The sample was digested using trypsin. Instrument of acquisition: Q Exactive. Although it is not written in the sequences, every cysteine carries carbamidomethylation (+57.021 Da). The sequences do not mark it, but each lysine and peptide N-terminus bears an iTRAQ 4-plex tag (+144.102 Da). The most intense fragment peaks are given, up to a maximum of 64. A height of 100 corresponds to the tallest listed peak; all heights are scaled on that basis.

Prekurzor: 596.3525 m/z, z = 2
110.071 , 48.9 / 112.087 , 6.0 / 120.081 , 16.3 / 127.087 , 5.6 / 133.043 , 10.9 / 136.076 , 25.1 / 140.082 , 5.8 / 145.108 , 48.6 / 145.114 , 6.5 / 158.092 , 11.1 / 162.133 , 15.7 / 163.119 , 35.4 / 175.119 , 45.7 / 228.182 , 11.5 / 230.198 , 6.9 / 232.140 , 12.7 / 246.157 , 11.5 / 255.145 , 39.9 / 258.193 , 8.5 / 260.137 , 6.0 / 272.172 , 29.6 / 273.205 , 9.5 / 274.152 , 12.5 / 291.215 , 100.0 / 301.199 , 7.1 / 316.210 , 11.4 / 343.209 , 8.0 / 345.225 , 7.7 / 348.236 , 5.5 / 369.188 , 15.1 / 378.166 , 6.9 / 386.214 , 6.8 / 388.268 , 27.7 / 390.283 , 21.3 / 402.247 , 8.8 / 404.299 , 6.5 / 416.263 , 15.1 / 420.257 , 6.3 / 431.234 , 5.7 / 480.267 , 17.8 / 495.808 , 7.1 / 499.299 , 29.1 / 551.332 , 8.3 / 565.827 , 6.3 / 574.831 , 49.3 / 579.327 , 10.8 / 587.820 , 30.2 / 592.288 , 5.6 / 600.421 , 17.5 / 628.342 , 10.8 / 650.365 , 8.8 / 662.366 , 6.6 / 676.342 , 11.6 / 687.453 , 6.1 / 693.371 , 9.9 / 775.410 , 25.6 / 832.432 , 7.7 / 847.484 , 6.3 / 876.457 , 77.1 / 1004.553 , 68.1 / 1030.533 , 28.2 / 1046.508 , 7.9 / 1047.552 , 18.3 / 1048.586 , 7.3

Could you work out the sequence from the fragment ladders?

A neutral mass of 1190.690 Da follows from the precursor at m/z 596.3525 with charge 2+.

y ions read from the C-terminal end; the starting point is water plus a proton (19.018):
y1 291.215: +272.197 = K(+144.10)
y2 390.283: +99.068 = V
y4 600.421: +210.138 = perhaps L/I + P (order unknown)
y5 687.453: +87.032 = S
y6 847.484: +160.031 = C(+57.02)
MH+ - last y ion: 344.21 = perhaps L/I + S, or T + V, after taking off the terminal +144.10 (order unknown)

b ladder from the N-terminus, baseline proton = 1.007:
b1 232.140: +231.133 = S with the terminal +144.10
b2 345.225: +113.085 = L/I
b4 592.288: +247.063 = perhaps C(+57.02) + S (order unknown)

That gives SLCS(210.138 Da)VK; these steps do not settle the rest. L is written for L/I.

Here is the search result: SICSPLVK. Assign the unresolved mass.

The gap of 210.138 is PL, calculated 210.137.
Peptide mass: 1190.694 Da (calculated).

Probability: 99%
Assignments: 133.04 (immonium C(cam)), 145.11 (intact tag), 232.14 (b1), 273.21 (y1-18), 291.22 (y1), 345.23 (b2), 390.28 (y2), 592.29 (b4), 600.42 (y4), 687.45 (y5), 847.48 (y6)